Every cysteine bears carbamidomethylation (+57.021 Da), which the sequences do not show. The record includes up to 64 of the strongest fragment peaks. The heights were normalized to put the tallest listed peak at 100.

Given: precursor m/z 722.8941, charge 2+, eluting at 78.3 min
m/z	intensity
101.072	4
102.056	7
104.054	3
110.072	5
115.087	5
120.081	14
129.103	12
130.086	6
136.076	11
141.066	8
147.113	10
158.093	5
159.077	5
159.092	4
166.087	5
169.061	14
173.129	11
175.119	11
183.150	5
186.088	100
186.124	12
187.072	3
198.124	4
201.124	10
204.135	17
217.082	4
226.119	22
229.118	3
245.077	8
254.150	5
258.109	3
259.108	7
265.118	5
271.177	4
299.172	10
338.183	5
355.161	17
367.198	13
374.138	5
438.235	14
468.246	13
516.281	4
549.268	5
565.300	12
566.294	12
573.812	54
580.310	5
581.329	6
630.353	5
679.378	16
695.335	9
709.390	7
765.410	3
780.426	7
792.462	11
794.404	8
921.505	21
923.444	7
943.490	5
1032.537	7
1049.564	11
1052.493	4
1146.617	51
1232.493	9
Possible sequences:
1. ANLPQELLQAYGK [99%]
Modifications: none | Precursor error: +1.0 ppm | Intensity explained: 73% | Bond coverage: 11 of 12 | Taxon: Homo sapiens | Measured neutral mass: 1443.774 Da | Order not fixed by the main ion series: A1-N2
Assigned peaks:
147.113	y1
204.135	y2
367.198	y3
438.235	y4
566.294	y5
679.378	y6
792.462	y7
921.505	y8
1049.564	y9
1146.617	y10
573.812	y10++
630.353	y11++
186.088	b2
299.172	b3
129.103	y1-H2O
130.086	y1-NH3
186.124	y2-H2O
549.268	y5-NH3
1032.537	y9-NH3
516.281	y9-H2O++
565.300	y10-NH3++
169.061	b2-NH3
158.093	a2
271.177	a3
198.124	internal PQ-CO
226.119	internal PQ
258.109	internal QE
355.161	internal PQE
468.246	internal LPQE
581.329	internal PQELL
709.390	internal PQELLQ
101.072	imm Q
102.056	imm E
136.076	imm Y

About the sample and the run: The sample originates from Homo sapiens. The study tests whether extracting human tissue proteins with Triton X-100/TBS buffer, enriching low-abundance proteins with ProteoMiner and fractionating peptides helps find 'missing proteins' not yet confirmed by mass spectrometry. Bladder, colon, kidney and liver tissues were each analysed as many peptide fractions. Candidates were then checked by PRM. Experimental condition: material: kidney tissue; method: LC-MS/MS, Q Exactive HF. MS/MS fragmentation: HCD.